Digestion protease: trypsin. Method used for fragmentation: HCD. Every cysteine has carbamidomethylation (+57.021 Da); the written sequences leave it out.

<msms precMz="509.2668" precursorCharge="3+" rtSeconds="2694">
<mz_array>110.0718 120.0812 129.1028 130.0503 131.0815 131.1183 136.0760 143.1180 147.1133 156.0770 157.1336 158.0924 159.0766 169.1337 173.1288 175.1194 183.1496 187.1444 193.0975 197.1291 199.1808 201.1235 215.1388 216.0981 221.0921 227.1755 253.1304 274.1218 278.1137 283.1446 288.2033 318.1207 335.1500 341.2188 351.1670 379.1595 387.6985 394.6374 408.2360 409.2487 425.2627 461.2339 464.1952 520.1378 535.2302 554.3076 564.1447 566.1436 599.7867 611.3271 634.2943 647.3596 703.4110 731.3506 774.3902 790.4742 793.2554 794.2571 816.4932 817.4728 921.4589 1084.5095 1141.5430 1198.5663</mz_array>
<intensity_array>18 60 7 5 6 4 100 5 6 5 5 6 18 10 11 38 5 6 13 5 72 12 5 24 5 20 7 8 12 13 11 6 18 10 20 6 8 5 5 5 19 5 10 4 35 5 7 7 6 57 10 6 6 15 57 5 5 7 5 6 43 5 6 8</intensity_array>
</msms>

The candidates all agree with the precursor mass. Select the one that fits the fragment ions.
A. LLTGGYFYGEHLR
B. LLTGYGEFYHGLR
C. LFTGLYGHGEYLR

Pick A, LLTGGYFYGEHLR.

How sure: 99%
Interpreted peaks:
immonium Y 136.0760
a2 199.1808
immonium F 120.0812
y5 611.3271
y6 774.3902
y7 921.4589
y1 175.1194
internal TGG 216.0981
b2 227.1755
y3 425.2627
immonium H 110.0718
internal TG 159.0766
internal GY-CO 193.0975
internal GGY 278.1137
y2 288.2033
y10 1198.5663
y6++ 387.6985
internal LT-CO 187.1444
internal TGGY 379.1595
y10++ 599.7867
y9 1141.5430
internal TG-CO 131.0815
y1-NH3 158.0924
y4 554.3076
internal LT 215.1388
internal LT-H2O 197.1291
y7++ 461.2339
y3-NH3 408.2360
internal GY 221.0921